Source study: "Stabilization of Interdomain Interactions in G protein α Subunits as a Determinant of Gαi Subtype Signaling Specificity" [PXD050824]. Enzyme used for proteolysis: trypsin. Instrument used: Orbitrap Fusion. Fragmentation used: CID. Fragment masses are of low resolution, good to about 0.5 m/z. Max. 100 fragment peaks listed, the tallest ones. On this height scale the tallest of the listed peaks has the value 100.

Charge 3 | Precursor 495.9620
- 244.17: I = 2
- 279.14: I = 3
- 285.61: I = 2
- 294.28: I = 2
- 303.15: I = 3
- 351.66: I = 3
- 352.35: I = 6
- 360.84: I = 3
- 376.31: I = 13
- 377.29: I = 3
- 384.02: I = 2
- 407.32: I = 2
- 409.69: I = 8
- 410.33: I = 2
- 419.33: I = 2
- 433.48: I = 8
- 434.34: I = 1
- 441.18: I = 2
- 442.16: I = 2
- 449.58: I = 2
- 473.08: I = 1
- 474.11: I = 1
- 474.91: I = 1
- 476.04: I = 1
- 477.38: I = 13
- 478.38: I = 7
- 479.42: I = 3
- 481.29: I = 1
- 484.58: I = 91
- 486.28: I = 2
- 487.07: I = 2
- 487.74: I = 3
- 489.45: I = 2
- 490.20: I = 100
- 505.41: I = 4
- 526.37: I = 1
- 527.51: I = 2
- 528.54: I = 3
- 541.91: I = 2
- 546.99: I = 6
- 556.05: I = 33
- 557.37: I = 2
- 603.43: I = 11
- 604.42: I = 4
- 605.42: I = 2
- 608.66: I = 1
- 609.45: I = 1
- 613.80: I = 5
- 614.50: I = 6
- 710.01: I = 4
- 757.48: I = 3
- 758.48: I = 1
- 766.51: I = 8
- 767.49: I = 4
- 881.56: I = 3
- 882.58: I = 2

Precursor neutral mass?
Neutral mass = 3 × (m/z − 1.00728) = 1484.864 Da.

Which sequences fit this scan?
- (tmt)-FLLYDQTK(tmt) (0.99)

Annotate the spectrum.
360.84 -> y4 2+, 376.31 -> y1, 433.48 -> y5-H2O 2+, 477.38 -> y2, 490.20 -> p-H2O 3+, 505.41 -> b6 2+, 556.05 -> b7 2+, 603.43 -> b3, 604.42 -> b3 M+1, 766.51 -> b4, 767.49 -> b4 M+1, 881.56 -> b5

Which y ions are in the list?
y1, y2 and y4.

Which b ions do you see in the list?
b3, b4, b5, b6 and b7.

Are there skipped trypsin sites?
None present.